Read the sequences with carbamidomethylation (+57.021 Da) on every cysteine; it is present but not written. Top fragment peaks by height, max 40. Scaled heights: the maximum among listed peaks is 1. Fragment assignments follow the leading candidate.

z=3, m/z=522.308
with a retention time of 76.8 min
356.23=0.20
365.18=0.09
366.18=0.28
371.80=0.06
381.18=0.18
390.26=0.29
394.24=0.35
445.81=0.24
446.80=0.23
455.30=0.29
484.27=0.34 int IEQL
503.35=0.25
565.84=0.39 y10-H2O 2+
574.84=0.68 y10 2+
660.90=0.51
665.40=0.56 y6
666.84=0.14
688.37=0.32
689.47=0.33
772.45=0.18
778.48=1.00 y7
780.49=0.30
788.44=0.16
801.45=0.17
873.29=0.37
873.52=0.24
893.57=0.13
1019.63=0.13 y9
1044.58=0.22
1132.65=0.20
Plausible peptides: {"VFGIEQLIYLGGKK": "90%"}
Mods: none
Formula: C75H121N17O19
Theoretical neutral mass: 1563.9025 Da
Matched intensity: 35%
Taxon: Flavobacterium johnsoniae
Observed mass: 1563.902 Da
Residues the ladder does not order: V1-I4, Q6-L7, Y9-K14

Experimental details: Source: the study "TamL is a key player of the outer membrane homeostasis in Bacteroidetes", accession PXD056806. Species: Flavobacterium johnsoniae. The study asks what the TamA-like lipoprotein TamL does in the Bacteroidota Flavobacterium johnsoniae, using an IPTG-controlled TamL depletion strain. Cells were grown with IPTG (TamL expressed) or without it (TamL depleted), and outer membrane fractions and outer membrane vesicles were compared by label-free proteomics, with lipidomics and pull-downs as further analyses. Experimental condition: medium: CYE medium. The enzyme used for digestion was trypsin. Instrument = timsTOF Pro.